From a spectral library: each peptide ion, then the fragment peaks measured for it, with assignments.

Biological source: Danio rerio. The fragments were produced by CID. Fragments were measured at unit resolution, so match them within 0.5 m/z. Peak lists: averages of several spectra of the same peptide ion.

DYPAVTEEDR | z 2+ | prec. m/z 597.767
{458.8, 100}[y(8)++] {504.2, 31}
{649.4, 22}[y(5)] {916.4, 19}[y(8)]
{587.6, 13} {591.0, 12}
{588.8, 11} {600.6, 10}
{546.2, 9}[b(5)] {251.2, 9}[a(2)]
{748.6, 9}[y(6)] {548.4, 8}[y(4)]
{581.2, 8} {730.6, 7}[y(6)-H2O]
{819.4, 6}[y(7)] {517.8, 6}
{425.0, 5} {552.0, 5}
{581.8, 5} {539.8, 5}
{279.2, 5}[b(2)] {560.4, 5}
{290.2, 5}[y(2)] {565.0, 4}
{419.4, 4} {555.0, 4}
{447.2, 4}[b(4)]
Posterior probability: 0.99

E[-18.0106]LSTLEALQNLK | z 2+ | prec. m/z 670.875
{655.2, 100}[b(6)] {686.6, 84}[y(6)]
{815.4, 84}[y(7)] {664.0, 80}
{686.2, 75} {839.6, 75}
{502.2, 75}[y(4)] {839.2, 72}[b(8)]
{508.4, 61} {615.4, 61}[y(5) or y(11)++]
{726.2, 61}[b(7)] {509.0, 58}
{662.6, 53} {873.0, 52}
{1194.6, 51}[b(11)] {840.2, 48}
{687.2, 46} {502.6, 46}
{665.2, 45} {374.0, 45}[y(3)]
{727.2, 43} {661.8, 39}[prec-H2O++]
{526.0, 39}[b(5)] {664.6, 39}
{840.8, 38} {688.4, 37}
{615.0, 35} {816.4, 35}[y(7) iso1]
{654.2, 33} {823.2, 33}
{413.2, 31}[b(4)] {657.6, 31}
{691.6, 30} {635.2, 30}
{596.6, 30} {526.4, 30}
{605.0, 29} {506.0, 29}
{619.4, 28} {724.2, 28}
Posterior probability: 0.99

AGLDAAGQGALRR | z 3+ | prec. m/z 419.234
{507.8, 100}[y(10)++] {508.2, 58}
{450.2, 50}[y(9)++] {564.4, 41}[y(11)++]
{414.8, 31}[y(8)++] {564.8, 30}
{379.2, 29}[y(7)++] {376.6, 26}[y(11)+++]
{592.8, 26}[y(12)++] {415.2, 18}
{593.2, 16} {378.2, 14}
{508.8, 13} {413.2, 13}[prec-H2O+++]
{413.6, 11} {379.6, 9}
{451.2, 9} {357.2, 8}[b(4)]
{565.2, 8} {509.2, 5}
{593.8, 5} {242.0, 5}[b(3)]
{197.0, 5} {428.2, 4}[b(5)]
{229.0, 4} {371.0, 4}
{586.4, 4} {499.2, 3}[b(6)]
{410.2, 3}[b(5)-H2O] {381.0, 3}
{380.2, 3} {565.8, 3}
{370.4, 3} {398.8, 3}
{251.0, 3} {403.8, 3}
{401.2, 3} {416.2, 3}
{382.2, 2} {407.6, 2}
Posterior probability: 0.99

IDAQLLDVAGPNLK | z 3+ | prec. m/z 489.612
{470.2, 100}[b(9)++] {528.4, 100}[y(5)]
{599.4, 52}[y(6)] {470.8, 51}
{434.8, 48}[b(8)++] {471.2, 42}
{769.4, 25}[b(7)] {407.2, 22}[y(8)++]
{435.2, 22} {529.4, 22}[y(5) iso1]
{654.4, 21}[b(6)] {868.4, 19}[b(8)]
{600.4, 15}[y(6) iso1] {498.8, 15}[b(10)++]
{541.2, 11}[b(5)] {770.4, 11}[b(7) iso1]
{420.8, 10} {499.2, 10}
{869.4, 9}[b(8) iso1] {813.4, 9}[y(8)]
{407.8, 9} {327.6, 8}
{655.4, 8}[b(6) iso1] {498.2, 8}
{461.8, 8} {300.0, 7}
{472.4, 7} {660.8, 6}[b(13)++]
{235.8, 6} {484.0, 6}
{826.4, 6} {483.6, 6}
{461.2, 6}[b(9)-H2O++] {385.2, 6}[b(7)++]
{349.6, 5}[y(7)++] {530.2, 5}
{447.8, 5} {421.2, 5}
{883.4, 5} {601.4, 5}
Posterior probability: 0.99

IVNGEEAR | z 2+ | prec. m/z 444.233
{675.4, 100}[y(6)] {674.4, 45}
{676.2, 34} {435.8, 30}
{185.0, 27}[a(2)] {213.0, 22}[b(2)]
{436.2, 13}[prec-NH3++] {561.2, 13}[y(5)]
{327.2, 7}[b(3)] {677.2, 7}
{375.2, 6}[y(3)] {658.4, 5}[y(6)-NH3]
{246.0, 5}[y(2)] {562.4, 4}
{338.2, 4}[y(6)++] {774.4, 4}[y(7)]
{186.0, 3} {504.2, 3}[y(4)]
{214.0, 3} {436.8, 3}
{678.4, 2} {659.2, 2}
{375.8, 2} {642.4, 2}[b(6)]
{437.2, 2} {320.6, 2}
{328.2, 2} {426.8, 2}
{384.2, 2} {785.4, 2}
{338.6, 2} {329.6, 2}
{326.2, 2} {425.0, 2}
{427.8, 2} {423.8, 1}
{329.0, 1} {397.8, 1}
{513.2, 1} {417.8, 1}
Posterior probability: 0.99

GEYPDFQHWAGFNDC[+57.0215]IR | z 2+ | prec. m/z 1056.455
{952.4, 100}[y(8)] {882.2, 96}[y(14)++]
{1138.4, 81}[y(9)] {881.4, 74}[y(7)]
{963.8, 70}[y(15)++] {963.2, 63}
{1047.8, 62}[prec-H2O++] {1275.4, 58}[y(10)]
{962.6, 57} {1048.2, 55}[prec-NH3++]
{1137.6, 51} {953.4, 49}[y(8) iso1]
{1276.6, 44}[y(10) iso1] {448.0, 43}[y(3)]
{883.2, 41} {964.4, 40}
{974.2, 40}[b(8)] {1139.4, 39}[y(9) iso1]
{1160.4, 34}[b(9)] {775.6, 32}
{1231.6, 32}[b(10)] {1047.2, 30}
{776.2, 28}[y(12)++] {954.4, 27}
{1161.4, 26}[b(9) iso1] {1039.2, 24}
{1664.4, 24}[b(14)] {1140.4, 23}
{1232.4, 23}[b(10) iso1] {955.2, 23}
{975.2, 23}[b(8) iso1] {824.4, 22}[y(6)]
{954.8, 21} {677.2, 21}[y(5)]
{965.2, 20} {1550.4, 20}[y(12)]
{1665.4, 20}[b(14) iso1] {776.8, 19}
{956.4, 19} {1046.4, 19}
Posterior probability: 0.99